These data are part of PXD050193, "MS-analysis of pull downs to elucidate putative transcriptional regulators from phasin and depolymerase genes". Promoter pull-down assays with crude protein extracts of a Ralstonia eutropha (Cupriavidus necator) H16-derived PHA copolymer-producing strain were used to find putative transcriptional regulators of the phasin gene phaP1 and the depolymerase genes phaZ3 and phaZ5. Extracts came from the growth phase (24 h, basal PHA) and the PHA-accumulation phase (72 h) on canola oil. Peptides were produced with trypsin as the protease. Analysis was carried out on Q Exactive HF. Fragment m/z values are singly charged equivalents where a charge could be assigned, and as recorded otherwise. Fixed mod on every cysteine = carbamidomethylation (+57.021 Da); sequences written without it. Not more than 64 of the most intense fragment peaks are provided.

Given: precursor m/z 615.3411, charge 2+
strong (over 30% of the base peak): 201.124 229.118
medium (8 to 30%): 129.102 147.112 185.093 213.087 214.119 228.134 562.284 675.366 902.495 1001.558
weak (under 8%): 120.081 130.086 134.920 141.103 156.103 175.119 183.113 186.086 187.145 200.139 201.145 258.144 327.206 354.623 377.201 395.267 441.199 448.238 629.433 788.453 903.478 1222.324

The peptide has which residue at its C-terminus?
It is lysine (K).

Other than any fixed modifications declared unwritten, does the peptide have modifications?
No modifications to list.

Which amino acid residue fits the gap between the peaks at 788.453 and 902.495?
The gap comes to 114.042. The residue that fits is asparagine (N), residue mass 114.043.

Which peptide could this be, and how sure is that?
DLVNLLNATEK
Estimated probability: 99%
Could also be: n/a

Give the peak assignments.
129.102 y1-H2O; 130.086 y1-NH3; 147.112 y1; 186.086 int. NA; 200.139 int. NL-CO; 201.124 a2; 214.119 int. VN; 228.134 int. NL; 229.118 b2; 258.144 y2-H2O; 377.201 y3; 448.238 y4; 562.284 y5; 675.366 y6; 788.453 y7; 902.495 y8; 1001.558 y9

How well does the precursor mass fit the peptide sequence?
Since the calculated m/z is 615.3404, the error works out to +1.1 ppm.

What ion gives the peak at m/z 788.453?
Ion y7 is the peak at m/z 788.453: the last 7 residues (LLNATEK), charge 1+.

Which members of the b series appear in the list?
b2.